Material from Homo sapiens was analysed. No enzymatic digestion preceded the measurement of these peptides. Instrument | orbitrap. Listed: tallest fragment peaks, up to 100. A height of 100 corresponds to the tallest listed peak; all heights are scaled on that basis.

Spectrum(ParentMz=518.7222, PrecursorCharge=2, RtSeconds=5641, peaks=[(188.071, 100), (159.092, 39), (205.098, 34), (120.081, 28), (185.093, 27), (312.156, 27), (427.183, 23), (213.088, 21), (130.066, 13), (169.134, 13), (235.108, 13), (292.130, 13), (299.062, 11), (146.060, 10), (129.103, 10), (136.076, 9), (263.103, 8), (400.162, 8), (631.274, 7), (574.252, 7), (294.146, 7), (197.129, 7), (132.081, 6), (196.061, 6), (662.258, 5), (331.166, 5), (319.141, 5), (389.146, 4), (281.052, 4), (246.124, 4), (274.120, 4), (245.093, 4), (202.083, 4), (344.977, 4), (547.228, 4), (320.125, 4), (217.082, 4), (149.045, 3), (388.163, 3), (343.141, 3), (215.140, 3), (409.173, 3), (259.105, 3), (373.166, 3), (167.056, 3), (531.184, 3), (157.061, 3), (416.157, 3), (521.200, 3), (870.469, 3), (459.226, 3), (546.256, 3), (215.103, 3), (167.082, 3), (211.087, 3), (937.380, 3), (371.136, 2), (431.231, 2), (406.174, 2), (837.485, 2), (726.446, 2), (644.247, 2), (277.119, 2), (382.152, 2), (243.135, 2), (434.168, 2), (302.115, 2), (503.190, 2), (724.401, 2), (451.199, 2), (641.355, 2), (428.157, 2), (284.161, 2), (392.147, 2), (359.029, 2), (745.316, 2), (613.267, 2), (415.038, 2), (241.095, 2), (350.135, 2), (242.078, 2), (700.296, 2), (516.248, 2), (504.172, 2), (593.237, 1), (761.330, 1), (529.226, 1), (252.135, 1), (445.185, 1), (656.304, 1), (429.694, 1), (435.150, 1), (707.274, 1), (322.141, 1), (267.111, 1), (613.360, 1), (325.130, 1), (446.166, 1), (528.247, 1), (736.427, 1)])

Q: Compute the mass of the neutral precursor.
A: The calculation (m/z − 1.00728) × 2 returns 1035.430 Da.

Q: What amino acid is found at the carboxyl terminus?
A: Tryptophan (W)

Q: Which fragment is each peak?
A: Imm-F at 120.08; Imm-W at 159.09; int(PV-CO) at 169.13; a2 at 185.09; int(PV) at 197.13; int(NS) at 202.08; y1 at 205.10; b2 at 213.09; int(VD) at 215.10; int(DF-CO) at 235.11; int(GNS-H2O) at 241.10; int(GNS) at 259.11; int(DF) at 263.10; y2-H2O at 274.12; a3 at 284.16; y2 at 292.13; b3-H2O at 294.15; b3 at 312.16; int(FGN) at 319.14; int(DFG) at 320.13; y3-H2O at 388.16; y3-NH3 at 389.15; y3 at 406.17; b4-H2O at 409.17; b4 at 427.18; int(DFGN) at 434.17; y4-H2O at 445.19; y4-NH3 at 446.17; int(PVDF) at 459.23; int(PVDFG) at 516.25; a5 at 546.26; b5 at 574.25; y5-NH3 at 593.24; b6-H2O at 613.27; b6 at 631.27; y6-H2O at 707.27; b7 at 745.32

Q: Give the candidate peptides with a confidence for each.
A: DPVDFGNSW (near certain)